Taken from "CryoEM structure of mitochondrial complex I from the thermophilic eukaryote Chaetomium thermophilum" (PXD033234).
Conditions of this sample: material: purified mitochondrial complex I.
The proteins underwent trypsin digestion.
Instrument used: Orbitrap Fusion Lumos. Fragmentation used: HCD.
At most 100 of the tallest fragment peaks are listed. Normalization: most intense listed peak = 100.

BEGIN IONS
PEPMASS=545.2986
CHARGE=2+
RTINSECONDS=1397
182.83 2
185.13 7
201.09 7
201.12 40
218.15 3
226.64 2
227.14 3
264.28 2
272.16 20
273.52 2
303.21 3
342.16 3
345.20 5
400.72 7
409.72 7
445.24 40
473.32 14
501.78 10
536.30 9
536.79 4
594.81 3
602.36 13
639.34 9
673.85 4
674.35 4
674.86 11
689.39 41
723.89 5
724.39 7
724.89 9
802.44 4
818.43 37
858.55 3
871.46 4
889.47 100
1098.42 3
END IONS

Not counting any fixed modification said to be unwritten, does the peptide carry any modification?
Modifications to report: none.

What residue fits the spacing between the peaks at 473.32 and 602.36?
Peak-to-peak difference 129.04; matches glutamate (E), residue mass 129.04.

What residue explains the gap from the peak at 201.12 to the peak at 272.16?
That is a gap of 71.04, so it matches alanine (A) (residue mass 71.04).

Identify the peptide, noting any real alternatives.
{"SLAESEGLKR": "99%"}

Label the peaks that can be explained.
185.13 [internal LA], 201.09 [internal AE], 201.12 [b2], 272.16 [b3], 303.21 [y2], 345.20 [y6^2+], 400.72 [y7-18^2+], 409.72 [y7^2+], 445.24 [y8^2+], 473.32 [y4], 501.78 [y9^2+], 536.30 [p-18^2+], 602.36 [y5], 689.39 [y6], 818.43 [y7], 871.46 [y8-18], 889.47 [y8]

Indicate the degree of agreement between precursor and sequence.
By calculation the m/z is 545.2986, which means an error of +0.1 ppm.